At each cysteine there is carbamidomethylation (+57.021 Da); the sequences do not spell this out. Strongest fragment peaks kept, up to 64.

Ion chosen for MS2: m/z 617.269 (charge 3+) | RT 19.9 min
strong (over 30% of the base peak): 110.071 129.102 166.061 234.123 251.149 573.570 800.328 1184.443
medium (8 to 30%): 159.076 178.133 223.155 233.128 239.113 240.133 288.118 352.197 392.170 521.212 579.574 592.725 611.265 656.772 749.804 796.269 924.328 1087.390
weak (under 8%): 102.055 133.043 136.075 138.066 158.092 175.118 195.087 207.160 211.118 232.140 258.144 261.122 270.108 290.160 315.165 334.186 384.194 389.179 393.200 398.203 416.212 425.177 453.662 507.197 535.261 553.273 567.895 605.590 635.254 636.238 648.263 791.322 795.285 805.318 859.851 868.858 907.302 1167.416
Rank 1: IHTGEKPYQCDECGR, 70%; IHTGEKPYECNECGR, 10%
Fragment annotation for the first candidate: 102.055 is Imm-E, 110.071 is Imm-H, 133.043 is Imm-C(cam), 136.075 is Imm-Y, 158.092 is y1-NH3, 159.076 is internal TG, 175.118 is y1, 211.118 is internal HT-CO, 223.155 is a2, 232.140 is y2, 233.128 is internal PY-CO, 239.113 is internal HT, 240.133 is internal EK-H2O, 251.149 is b2, 258.144 is internal EK, 261.122 is internal PY, 270.108 is internal TGE-H2O, 288.118 is internal TGE, 315.165 is internal GEK, 334.186 is b3-H2O, 352.197 is b3, 389.179 is internal PYQ, 392.170 is y3, 416.212 is internal TGEK, 425.177 is internal HTGE, 453.662 is y7-H2O 2+, 521.212 is y4, 579.574 is y14 3+, 592.725 is y9 2+, 611.265 is prec-H2O 3+, 636.238 is y5, 648.263 is y10-NH3 2+, 656.772 is y10 2+, 749.804 is y12 2+, 791.322 is y13-H2O 2+, 796.269 is y6, 800.328 is y13 2+, 859.851 is y14-H2O 2+, 868.858 is y14 2+, 907.302 is y7-NH3, 924.328 is y7, 1087.390 is y8, 1167.416 is y9-NH3, 1184.443 is y9

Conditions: Sampled organism(s): Homo sapiens. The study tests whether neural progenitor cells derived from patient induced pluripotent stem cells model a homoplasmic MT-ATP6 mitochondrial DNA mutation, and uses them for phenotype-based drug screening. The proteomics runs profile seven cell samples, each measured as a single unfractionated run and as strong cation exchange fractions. Conditions of this sample: method: strong cation exchange fractionation; extract: strong cation exchange peptide fraction; fraction: SCX fraction X. Protease for the digest: trypsin. Fragmentation was carried out by HCD.